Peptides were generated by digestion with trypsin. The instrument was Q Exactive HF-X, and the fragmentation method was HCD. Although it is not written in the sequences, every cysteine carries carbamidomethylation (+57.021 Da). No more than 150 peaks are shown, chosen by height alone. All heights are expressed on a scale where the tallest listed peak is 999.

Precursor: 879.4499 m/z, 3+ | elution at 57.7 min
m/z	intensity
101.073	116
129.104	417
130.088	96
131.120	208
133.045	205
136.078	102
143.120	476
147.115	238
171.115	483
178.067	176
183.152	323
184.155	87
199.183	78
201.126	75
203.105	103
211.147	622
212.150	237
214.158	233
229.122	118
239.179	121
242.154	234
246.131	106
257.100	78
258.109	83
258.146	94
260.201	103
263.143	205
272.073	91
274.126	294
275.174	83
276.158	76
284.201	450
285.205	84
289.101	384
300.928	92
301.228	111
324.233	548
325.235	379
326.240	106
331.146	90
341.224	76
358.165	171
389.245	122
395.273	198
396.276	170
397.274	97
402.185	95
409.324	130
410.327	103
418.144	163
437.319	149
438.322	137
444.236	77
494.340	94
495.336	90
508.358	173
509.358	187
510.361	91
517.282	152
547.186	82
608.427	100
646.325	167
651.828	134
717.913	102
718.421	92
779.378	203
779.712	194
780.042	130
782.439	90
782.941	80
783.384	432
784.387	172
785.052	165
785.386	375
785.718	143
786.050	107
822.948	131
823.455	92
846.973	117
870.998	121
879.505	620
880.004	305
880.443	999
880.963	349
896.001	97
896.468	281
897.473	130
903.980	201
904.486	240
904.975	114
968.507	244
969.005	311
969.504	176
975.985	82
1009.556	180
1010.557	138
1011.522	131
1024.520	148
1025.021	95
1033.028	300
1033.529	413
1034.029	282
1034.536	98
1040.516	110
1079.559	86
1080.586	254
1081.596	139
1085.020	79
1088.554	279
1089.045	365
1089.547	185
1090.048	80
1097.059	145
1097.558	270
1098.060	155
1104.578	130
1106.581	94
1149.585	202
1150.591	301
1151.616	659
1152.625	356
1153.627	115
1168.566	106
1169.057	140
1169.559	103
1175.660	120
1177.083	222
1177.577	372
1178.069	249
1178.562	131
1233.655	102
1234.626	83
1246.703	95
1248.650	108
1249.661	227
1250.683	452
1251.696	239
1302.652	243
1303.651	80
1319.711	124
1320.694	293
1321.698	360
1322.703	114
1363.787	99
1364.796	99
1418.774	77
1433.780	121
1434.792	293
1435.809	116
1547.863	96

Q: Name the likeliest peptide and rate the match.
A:
1. GIICQEEDQEALVAALLHENQQK 0.99

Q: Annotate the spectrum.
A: 171.12 b2 | 143.12 a2 | 284.20 b3 | 783.38 y6 | 129.10 y1-H2O | 1033.53 y18²⁺ 13C | 785.39 y20³⁺ 13C | 1177.58 y20²⁺ 13C | 969.01 y17²⁺ 13C | 1033.03 y18²⁺ | 1034.03 y18²⁺ 13C2 | 896.47 y7 | 1088.55 y19-NH3²⁺ | 1097.56 y19²⁺ 13C | 1080.59 y9 | 1178.07 y20²⁺ 13C2 | 968.51 y17²⁺ | 904.49 y16²⁺ 13C | 147.12 y1 | 242.15 int(VAA) | 1177.08 y20²⁺ | 133.05 Imm-C(cam) | 903.98 y16²⁺ | 1009.56 y8 | 969.50 y17²⁺ 13C2 | 784.39 y6 13C | 646.33 y5 | 785.05 y20³⁺ | 418.14 int(CQE) | 1098.06 y19²⁺ 13C2 | 517.28 y4 | 1024.52 y18-NH3²⁺ | 1097.06 y19²⁺ | 785.72 y20³⁺ 13C2 | 1010.56 y8 13C | 1178.56 y20²⁺ 13C3 | 897.47 y7 13C | 101.07 Imm-Q | 786.05 y20³⁺ 13C3 | 1168.57 y20-NH3²⁺ | 717.91 y13²⁺ | 1364.80 y12 13C | 1363.79 y12 | 1034.54 y18²⁺ 13C3 | 130.09 y1-NH3 | 1025.02 y18-NH3²⁺ 13C | 402.19 int(ICQ) | 258.15 y2-NH3 | 718.42 y13²⁺ 13C | 782.44 y14²⁺ | 285.21 b3 13C | 275.17 y2 | 547.19 int(CQEE) | 782.94 y14²⁺ 13C | 444.24 b4
Likely also present: LPIIAVTDEEATIIEK, charge 2, m/z 878.01; its peaks: 211.15 b2 | 276.16 y2 | 324.23 b3 | 389.25 y3 | 437.32 b4 | 508.36 b5 | 1081.60 b10 | 1152.63 b11